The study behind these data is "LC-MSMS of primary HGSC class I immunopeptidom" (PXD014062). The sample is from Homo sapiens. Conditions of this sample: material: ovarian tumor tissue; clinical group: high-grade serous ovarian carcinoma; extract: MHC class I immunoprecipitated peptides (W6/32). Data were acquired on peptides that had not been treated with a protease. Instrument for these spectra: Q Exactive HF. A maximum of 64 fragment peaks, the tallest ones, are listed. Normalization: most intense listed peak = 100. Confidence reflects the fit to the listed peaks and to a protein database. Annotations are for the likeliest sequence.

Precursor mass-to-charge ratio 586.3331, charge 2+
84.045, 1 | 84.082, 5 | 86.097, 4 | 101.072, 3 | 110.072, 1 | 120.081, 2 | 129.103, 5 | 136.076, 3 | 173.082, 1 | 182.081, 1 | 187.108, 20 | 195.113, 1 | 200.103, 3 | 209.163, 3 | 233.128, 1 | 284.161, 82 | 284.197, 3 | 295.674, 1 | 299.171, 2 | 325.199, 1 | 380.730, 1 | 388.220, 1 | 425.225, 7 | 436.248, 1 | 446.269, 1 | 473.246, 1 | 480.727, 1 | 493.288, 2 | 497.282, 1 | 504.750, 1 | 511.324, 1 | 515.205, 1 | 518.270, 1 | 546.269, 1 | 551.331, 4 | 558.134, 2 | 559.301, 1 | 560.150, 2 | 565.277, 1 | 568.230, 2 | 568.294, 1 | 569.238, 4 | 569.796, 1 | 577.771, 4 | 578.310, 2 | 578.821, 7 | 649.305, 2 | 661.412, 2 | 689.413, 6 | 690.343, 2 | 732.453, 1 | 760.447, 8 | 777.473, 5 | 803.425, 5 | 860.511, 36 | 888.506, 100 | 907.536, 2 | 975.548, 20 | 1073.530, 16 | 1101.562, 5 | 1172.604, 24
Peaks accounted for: 187.108 [y2] | 284.161 [y3] | 325.199 [b3] | 493.288 [b5] | 295.674 [b6^2+] | 689.413 [b7] | 760.447 [b8] | 380.730 [b8^2+] | 888.506 [b9] | 436.248 [b9-NH3^2+] | 661.412 [a7] | 732.453 [a8] | 860.511 [a9] | 195.113 [int. PP] | 200.103 [int. AQ] | 299.171 [int. VAQ] | 84.045 [imm(Q-NH3)] | 101.072 [imm(Q)]
Candidate sequences:
* APRPAPVAQPPA (near certain)
Mods: none | Mass error: +0.6 ppm | Matched intensity: 63% | Cleavages seen: 7 of 11 | Precursor neutral mass: 1170.652 Da | Stretches of unproven order: A1-R3, P4-A5, P11-A12